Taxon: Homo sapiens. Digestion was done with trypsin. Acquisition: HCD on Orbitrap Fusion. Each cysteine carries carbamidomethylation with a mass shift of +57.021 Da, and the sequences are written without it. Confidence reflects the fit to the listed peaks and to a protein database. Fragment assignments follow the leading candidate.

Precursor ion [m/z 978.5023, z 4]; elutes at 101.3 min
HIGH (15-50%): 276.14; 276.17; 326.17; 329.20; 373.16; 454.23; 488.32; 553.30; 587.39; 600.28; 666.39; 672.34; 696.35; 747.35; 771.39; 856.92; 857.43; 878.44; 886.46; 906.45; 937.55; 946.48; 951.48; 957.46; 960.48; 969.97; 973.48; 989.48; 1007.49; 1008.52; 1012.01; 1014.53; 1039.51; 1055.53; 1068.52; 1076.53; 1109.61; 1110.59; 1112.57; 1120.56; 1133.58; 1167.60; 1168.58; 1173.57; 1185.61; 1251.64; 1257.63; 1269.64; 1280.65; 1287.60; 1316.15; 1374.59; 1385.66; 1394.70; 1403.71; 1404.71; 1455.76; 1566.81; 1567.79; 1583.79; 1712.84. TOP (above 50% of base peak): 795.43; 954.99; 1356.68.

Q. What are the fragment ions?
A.
  276.17 y2
  326.17 int(PEV)
  373.16 int(PM[Oxidation]Q)
  454.23 b5
  488.32 y4
  553.30 b6
  587.39 y5
  600.28 int(PM[Oxidation]QLN)
  666.39 b7
  747.35 int(PM[Oxidation]QLNF)
  795.43 b8
  856.92 y15++
  857.43 y15++ isotope
  906.45 y16++
  937.55 y8
  946.48 y17-NH3++
  954.99 y17++
  1012.01 y18++
  1039.51 b10
  1055.53 y19++
  1109.61 y10
  1185.61 y21++
  1251.64 y11-H2O
  1269.64 y11
  1280.65 b12
  1316.15 y23++
  1356.68 y12
  1394.70 b13
  1455.76 y13
  1583.79 y14
  1712.84 y15

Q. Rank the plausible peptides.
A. VAGPEVLEPM[Oxidation]QLNFFLSNPVEQVSCGDNHVVVLTR
Certainty: almost certain